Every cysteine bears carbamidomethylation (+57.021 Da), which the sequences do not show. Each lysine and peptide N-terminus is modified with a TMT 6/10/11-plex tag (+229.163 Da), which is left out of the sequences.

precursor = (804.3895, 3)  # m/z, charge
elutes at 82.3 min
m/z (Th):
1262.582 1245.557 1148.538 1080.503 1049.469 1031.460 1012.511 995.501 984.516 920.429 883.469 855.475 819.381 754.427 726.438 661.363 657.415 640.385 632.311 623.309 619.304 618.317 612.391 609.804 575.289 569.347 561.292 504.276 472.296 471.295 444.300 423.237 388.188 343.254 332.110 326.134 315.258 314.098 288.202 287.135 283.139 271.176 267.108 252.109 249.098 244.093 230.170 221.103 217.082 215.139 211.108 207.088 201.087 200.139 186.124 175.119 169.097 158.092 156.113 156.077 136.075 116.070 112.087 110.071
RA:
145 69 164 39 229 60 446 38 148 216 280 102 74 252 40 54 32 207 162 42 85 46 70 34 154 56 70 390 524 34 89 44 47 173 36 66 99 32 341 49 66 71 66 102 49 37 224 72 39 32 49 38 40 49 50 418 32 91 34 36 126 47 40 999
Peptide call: LEPANEEHNVETAEDSEIR
Chance of being right: 99%
Calculated monoisotopic mass: 2410.1451 Da
Mass error: +0.6 ppm
Share of listed intensity explained: 86%
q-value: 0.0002
From protein: Transcription termination factor 1 (TTF1, Q15361)
Protein positions: 457-475
Neutral mass: 2410.147 Da
Order taken from the database: A13-E14, S16-E17
Fragment assignments: {"110.071": "H immonium", "112.087": "R-NH3 immonium", "158.092": "y(1)-NH3+", "169.097": "internal-PA", "175.119": "y(1)+", "201.087": "internal-AE", "217.082": "internal-SE", "230.170": "cleaved tag", "244.093": "internal-NE", "249.098": "internal-EH-H2O", "252.109": "internal-HN", "267.108": "internal-EH", "271.176": "y(2)-NH3+", "283.139": "internal-PAN", "288.202": "y(2)+", "314.098": "internal-EDS-H2O", "315.258": "a(1)+", "332.110": "internal-EDS", "343.254": "b(1)+", "444.300": "a(2)+", "472.296": "b(2)+", "504.276": "y(4)+", "569.347": "b(3)+", "575.289": "b(8)++", "612.391": "a(4)+", "619.304": "y(5)+", "623.309": "b(9)-H2O++", "632.311": "b(9)++", "640.385": "b(4)+", "726.438": "a(5)+", "754.427": "b(5)+", "819.381": "y(7)+", "855.475": "a(6)+", "883.469": "b(6)+", "920.429": "y(8)+", "984.516": "a(7)+", "1012.511": "b(7)+", "1031.460": "y(9)-H2O+", "1049.469": "y(9)+", "1148.538": "y(10)+", "1245.557": "y(11)-NH3+", "1262.582": "y(11)+"}

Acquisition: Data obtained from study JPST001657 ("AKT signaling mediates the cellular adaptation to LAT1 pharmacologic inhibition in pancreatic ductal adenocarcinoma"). Taxon: Homo sapiens. Sample details: strain: MIA PaCa-2; material: cells. Protease used: trypsin. The mass spectrometer used for acquisition was Q Exactive.